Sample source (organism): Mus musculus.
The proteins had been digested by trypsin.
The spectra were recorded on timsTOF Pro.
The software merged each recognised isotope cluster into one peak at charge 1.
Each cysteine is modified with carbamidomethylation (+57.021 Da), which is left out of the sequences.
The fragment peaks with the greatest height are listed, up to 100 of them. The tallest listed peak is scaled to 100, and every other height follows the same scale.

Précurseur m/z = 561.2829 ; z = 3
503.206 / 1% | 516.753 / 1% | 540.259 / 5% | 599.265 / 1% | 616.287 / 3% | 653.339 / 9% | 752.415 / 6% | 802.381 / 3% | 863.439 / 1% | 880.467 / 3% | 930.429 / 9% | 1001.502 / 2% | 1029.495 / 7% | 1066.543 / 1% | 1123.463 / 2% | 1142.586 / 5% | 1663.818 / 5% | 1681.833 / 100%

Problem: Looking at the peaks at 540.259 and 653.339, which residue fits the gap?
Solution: It works out to 113.080, which fits leucine or isoleucine (L/I) (residue mass 113.084).

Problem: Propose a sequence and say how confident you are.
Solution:
1. NHNHIWQVLMYAR, 0.99

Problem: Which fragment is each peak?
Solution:
mz,ion
540.259,y4
653.339,y5 +L
752.415,y6 +V
880.467,y7 +Q
1066.543,y8 +W
503.206,b4
616.287,b5 +I
802.381,b6 +W
930.429,b7 +Q
1029.495,b8 +V
1142.586,b9 +L
863.439,y7-NH3
599.265,b5-NH3
1001.502,a8
1681.833,p

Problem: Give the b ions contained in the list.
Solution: b4, b5, b6, b7, b8 and b9.

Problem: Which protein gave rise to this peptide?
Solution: AKT-interacting protein (Aktip, Q64362), residues 170 to 182.